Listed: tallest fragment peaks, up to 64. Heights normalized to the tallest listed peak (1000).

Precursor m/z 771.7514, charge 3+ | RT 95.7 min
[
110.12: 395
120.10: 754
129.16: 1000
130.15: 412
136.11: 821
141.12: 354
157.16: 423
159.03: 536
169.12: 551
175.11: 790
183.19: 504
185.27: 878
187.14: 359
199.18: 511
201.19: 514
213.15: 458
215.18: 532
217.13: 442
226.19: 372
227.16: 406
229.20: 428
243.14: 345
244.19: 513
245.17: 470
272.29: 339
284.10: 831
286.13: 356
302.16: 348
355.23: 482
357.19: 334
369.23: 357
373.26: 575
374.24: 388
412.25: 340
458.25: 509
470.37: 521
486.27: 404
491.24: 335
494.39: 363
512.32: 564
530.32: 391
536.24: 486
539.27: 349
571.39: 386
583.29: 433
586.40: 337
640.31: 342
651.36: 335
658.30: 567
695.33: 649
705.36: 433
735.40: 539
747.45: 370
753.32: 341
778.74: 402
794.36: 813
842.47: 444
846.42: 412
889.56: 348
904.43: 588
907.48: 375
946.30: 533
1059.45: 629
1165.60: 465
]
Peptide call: [+26.0157]-KAFYPGTLPFPLLHVDTGWK [0.25]
Observed mass: 2312.232 Da
Ion assignments: immonium H = 110.12 | immonium F = 120.10 | immonium Y = 136.11 | immonium W = 159.03 | b3 2+ = 187.14 | b2 = 226.19 | b3 = 373.26 | y4 = 491.24 | b4 = 536.24 | y10 2+ = 583.29 | y6 = 705.36 | y7 = 842.47 | y16 2+ = 889.56 | b8 = 904.43 | y10 = 1165.60

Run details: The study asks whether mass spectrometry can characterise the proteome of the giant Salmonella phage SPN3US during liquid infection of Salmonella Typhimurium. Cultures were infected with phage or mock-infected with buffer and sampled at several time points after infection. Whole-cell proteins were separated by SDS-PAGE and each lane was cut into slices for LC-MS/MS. The digesting enzyme was trypsin. Acquisition was done on Orbitrap Fusion Lumos. Fragment masses are of low resolution, good to about 0.5 m/z.